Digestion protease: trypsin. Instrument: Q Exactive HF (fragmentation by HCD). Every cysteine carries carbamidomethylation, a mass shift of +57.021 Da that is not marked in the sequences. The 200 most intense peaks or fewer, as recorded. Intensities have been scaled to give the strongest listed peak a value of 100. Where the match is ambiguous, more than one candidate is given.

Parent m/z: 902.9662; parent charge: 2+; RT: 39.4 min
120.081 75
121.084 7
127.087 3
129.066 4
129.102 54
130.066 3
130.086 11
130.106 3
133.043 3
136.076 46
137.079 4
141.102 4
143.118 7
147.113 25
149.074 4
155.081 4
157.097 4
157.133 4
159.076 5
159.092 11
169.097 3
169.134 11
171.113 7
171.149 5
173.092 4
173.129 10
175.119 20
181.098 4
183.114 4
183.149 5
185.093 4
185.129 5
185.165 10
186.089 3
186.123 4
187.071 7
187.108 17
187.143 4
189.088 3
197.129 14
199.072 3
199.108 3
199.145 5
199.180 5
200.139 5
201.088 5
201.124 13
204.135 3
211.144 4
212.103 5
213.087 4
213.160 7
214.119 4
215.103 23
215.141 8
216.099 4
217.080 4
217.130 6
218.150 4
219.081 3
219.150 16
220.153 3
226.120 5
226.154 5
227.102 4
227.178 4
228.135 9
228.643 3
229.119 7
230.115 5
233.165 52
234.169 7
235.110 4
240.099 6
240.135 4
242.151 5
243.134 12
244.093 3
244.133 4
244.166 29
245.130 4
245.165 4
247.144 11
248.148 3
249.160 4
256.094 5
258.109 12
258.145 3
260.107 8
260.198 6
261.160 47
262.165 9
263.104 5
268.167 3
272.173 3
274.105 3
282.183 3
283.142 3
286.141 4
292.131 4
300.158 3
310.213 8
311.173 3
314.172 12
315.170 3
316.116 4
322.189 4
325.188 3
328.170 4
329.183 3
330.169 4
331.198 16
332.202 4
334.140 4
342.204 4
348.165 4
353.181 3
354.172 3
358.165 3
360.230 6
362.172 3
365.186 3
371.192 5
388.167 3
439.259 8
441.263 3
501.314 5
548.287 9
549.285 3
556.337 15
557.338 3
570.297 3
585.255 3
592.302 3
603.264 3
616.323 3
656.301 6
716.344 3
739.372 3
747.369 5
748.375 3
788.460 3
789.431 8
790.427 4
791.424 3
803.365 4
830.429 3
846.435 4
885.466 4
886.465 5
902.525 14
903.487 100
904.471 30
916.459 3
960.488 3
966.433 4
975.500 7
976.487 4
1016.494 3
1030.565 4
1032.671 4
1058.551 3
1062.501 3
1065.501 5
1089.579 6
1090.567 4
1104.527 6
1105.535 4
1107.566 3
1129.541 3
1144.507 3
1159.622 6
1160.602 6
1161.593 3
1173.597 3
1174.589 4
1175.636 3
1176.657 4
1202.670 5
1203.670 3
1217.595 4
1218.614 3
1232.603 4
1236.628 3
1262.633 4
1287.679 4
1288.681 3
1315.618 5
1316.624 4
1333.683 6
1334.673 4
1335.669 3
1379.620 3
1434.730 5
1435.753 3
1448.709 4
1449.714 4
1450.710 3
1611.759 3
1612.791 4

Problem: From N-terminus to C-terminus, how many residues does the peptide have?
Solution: Residues: 15.

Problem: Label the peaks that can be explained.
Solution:
175.119 → y1
322.189 → y2
548.287 → y4
789.431 → y7
1030.565 → y9
1159.622 → y10
1287.679 → y11
1434.730 → y12
258.109 → b2
371.192 → b3
1016.494 → b8
885.466 → y8-NH3
830.429 → y14-NH3^2+
240.099 → b2-H2O
353.181 → b3-H2O
354.172 → b3-NH3
1612.791 → b14-H2O
230.115 → a2
120.081 → F immonium
121.084 → F immonium 13C
549.285 → y4 13C
1288.681 → y11 13C

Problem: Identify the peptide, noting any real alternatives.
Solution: QEIFQEQLGAIPEFR, probability 99%

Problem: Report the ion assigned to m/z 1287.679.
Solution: The ion at m/z 1287.679 is y11, corresponding to the last 11 residues (QEQLGAIPEFR), charge 1+.

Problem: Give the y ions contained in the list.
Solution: y1, y2, y4, y7, y9, y10, y11 and y12.